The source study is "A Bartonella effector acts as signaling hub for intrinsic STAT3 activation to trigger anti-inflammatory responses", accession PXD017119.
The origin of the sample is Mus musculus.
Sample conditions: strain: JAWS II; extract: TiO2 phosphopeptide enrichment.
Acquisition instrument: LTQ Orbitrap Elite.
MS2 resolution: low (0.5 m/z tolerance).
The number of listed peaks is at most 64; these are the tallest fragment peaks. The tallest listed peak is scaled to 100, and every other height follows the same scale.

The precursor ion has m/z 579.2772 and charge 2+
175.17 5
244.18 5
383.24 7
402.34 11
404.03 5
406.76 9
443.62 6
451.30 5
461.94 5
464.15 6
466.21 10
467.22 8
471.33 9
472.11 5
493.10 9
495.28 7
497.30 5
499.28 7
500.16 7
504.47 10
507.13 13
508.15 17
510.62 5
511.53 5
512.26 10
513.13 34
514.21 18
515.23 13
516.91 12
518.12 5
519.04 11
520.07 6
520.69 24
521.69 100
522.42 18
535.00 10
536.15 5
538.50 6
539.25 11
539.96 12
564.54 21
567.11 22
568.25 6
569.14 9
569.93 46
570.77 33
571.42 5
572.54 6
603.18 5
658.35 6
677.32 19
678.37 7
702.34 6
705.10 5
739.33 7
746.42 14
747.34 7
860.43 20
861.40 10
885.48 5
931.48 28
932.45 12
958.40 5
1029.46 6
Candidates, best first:
* KANS(+79.97)FQQVR [high]
Modifications: phosphorylation on S4 | Molecular formula: C46H77N16O17P | Precursor mass error: +0.7 ppm | Protein match: High affinity immunoglobulin gamma Fc receptor I (Fcgr1, P26151) | Organism: Mus musculus | Precursor neutral mass: 1156.540 Da
Labelled peaks: precursor-H2O++ at 569.93, y8-H3PO4 at 931.48, y7-H3PO4 at 860.43, y5 at 677.32, y6-H3PO4 at 746.42, y8-H3PO4 13C at 932.45, y3 at 402.34, y7-H3PO4 13C at 861.40, y8-H3PO4++ at 466.21, b4-H3PO4 at 383.24, b6-NH3 at 739.33, y6-H3PO4 13C at 747.34, y5 13C at 678.37, y8 at 1029.46, b4-NH3 at 464.15, b6-H3PO4 at 658.35, b8-H3PO4 at 885.48, y7 at 958.40, y1 at 175.17